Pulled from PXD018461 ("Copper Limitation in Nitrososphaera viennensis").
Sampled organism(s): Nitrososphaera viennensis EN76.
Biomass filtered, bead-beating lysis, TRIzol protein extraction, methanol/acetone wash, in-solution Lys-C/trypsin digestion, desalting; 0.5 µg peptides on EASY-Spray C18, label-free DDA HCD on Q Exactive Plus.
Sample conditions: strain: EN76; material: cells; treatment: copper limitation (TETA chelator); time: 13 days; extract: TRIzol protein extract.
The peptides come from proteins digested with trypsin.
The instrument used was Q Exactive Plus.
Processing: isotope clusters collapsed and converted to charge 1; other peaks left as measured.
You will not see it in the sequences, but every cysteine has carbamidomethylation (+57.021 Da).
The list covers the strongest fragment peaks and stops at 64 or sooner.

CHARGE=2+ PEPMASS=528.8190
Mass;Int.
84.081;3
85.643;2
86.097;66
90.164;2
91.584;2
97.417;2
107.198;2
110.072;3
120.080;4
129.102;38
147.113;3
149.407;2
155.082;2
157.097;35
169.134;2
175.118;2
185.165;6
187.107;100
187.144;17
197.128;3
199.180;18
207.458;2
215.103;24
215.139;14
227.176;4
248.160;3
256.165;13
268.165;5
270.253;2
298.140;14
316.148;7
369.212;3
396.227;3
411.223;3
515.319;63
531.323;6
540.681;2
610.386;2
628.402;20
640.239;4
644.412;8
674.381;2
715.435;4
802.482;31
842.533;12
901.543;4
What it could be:
1. DVTIIPGITK - 99%
Mods: none
Formula: C48H85N11O15
Calculated mass: 1055.6227 Da
Precursor mass error: +0.7 ppm
Matched intensity: 74%
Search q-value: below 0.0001
Source protein: Nickel pincer cofactor biosynthesis protein LarC (NVIE_013770, A0A060HR12)
Location: 293-302
Order not shown by the fragments: D1-V2, P6-I8
Peak annotations: 84.08 Imm-K-NH3 | 86.10 Imm-L/I | 129.10 y1-H2O | 147.11 y1 | 155.08 PG internal | 187.11 a2 | 187.14 TI-CO internal | 197.13 TI-H2O internal | 199.18 II-CO internal | 215.10 b2 | 215.14 TI internal | 227.18 II internal | 248.16 y2 | 268.17 IPG internal | 298.14 b3-H2O | 316.15 b3 | 369.21 PGIT internal | 411.22 b4-H2O | 515.32 y5 | 610.39 y6-H2O | 628.40 y6 | 842.53 y8